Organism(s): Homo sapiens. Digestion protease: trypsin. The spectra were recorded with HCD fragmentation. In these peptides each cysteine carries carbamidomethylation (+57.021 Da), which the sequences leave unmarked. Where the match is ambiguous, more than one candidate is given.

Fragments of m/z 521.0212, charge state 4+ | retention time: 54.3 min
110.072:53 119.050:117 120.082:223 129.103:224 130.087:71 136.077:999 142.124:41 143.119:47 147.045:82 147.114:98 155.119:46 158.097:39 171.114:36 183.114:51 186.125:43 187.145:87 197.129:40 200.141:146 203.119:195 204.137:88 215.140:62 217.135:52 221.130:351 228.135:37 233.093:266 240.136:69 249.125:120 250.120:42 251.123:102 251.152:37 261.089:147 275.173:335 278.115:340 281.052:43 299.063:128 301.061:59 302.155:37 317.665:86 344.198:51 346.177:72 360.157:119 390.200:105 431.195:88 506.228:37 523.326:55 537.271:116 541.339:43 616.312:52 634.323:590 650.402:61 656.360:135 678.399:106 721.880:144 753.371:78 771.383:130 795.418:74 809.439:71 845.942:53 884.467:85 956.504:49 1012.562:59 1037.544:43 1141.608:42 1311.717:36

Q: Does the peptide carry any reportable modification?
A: No, there is none to report.

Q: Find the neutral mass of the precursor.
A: 2080.056 Da, where the mass equals 4 times (m/z − 1.00728).

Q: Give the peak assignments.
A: 147.114 -> y1 +K, 204.137 -> y2 +G, 275.173 -> y3 +A, 390.200 -> y4 +D, 537.271 -> y5 +F, 634.323 -> y6 +P, 317.665 -> y6²⁺, 771.383 -> y7 +H, 884.467 -> y8 +L, 1012.562 -> y9 +K, 1141.608 -> y10 +E, 1311.717 -> y12 +GL, 656.360 -> y12²⁺, 721.880 -> y13²⁺ +M, 795.418 -> y14²⁺ +F, 845.942 -> y15²⁺ +T, 278.115 -> b2 +YN, 129.103 -> y1-H2O, 130.087 -> y1-NH3, 186.125 -> y2-H2O, 616.312 -> y6-H2O, 753.371 -> y7-H2O, 261.089 -> b2-NH3, 250.120 -> a2, 143.119 -> int GL-CO, 171.114 -> int GL, 187.145 -> int IT-CO, 197.129 -> int IT-H2O, 200.141 -> int NI-CO, 215.140 -> int IT, 221.130 -> int TF-CO, 228.135 -> int NI, 249.125 -> int TF, 251.152 -> int LH, 302.155 -> int MGL, 360.157 -> int PFD, 431.195 -> int MGLE, 110.072 -> imm. H, 120.082 -> imm. F, 136.077 -> imm. Y

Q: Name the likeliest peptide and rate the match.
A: YNITFMGLEKLHPFDAGK
Estimated confidence: 0.99

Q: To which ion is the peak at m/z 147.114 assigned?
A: You are looking at y1 at m/z 147.114, which corresponds to the last residue (K), charge 1+.

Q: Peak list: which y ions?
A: y1, y2, y3, y4, y5, y6, y7, y8, y9, y10, y12, y13, y14 and y15.